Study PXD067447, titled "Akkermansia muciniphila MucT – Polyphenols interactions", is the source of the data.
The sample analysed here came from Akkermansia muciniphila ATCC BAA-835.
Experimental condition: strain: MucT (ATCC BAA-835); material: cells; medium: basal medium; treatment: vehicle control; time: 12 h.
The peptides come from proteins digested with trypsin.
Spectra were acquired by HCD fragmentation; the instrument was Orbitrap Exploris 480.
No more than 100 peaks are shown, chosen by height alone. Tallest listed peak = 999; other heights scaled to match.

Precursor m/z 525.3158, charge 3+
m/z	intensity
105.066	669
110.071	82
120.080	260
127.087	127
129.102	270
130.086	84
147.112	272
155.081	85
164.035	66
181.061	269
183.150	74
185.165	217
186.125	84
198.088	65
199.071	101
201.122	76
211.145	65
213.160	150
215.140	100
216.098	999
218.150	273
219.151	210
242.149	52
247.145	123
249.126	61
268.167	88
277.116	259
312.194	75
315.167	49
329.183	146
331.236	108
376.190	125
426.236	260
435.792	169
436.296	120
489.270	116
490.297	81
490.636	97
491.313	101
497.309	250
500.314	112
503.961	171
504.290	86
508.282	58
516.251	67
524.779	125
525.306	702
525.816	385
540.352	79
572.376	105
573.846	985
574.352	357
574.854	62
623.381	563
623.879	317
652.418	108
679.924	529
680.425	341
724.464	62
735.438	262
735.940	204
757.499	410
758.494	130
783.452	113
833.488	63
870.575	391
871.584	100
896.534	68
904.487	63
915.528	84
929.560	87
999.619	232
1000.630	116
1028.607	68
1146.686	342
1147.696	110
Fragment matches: 147.112: y1 +K | 218.150: y2 +A | 331.236: y3 +L | 572.376: y5 +QL | 757.499: y7 +GK | 870.575: y8 +L | 435.792: y8²⁺ | 999.619: y9 +E | 500.314: y9²⁺ | 1146.686: y10 +F | 573.846: y10²⁺ | 623.381: y11²⁺ +V | 679.924: y12²⁺ +L | 216.098: b2 +SQ | 329.183: b3 +L | 129.102: y1-H2O | 130.086: y1-NH3 | 201.122: y2-NH3 | 491.313: y9-H2O²⁺ | 735.438: y13-NH3²⁺ | 198.088: b2-H2O | 199.071: b2-NH3 | 185.165: int. LV-CO | 186.125: int. GK | 213.160: int. LV | 219.151: int. VF-CO | 242.149: int. QL | 247.145: int. VF | 249.126: int. FE-CO | 277.116: int. FE | 489.270: int. LVFE | 120.080: imm. F | 436.296: y8²⁺ iso1 | 574.352: y10²⁺ iso1 | 574.854: y10²⁺ iso2 | 623.879: y11²⁺ iso1 | 680.425: y12²⁺ iso1 | 735.940: y13-NH3²⁺ iso1 | 871.584: y8 iso1 | 1000.630: y9 iso1 | 1147.696: y10 iso1
First choice: SQLVFELGKQLLAK
Est. probability: 99%
Formula: C73H124N18O20 | Theoretical neutral mass: 1572.9239 Da | Bond coverage: 10 of 13 | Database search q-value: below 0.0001 | Neutral mass: 1572.926 Da | Stretches of unproven order: S1-Q2, G8-K9, Q10-L11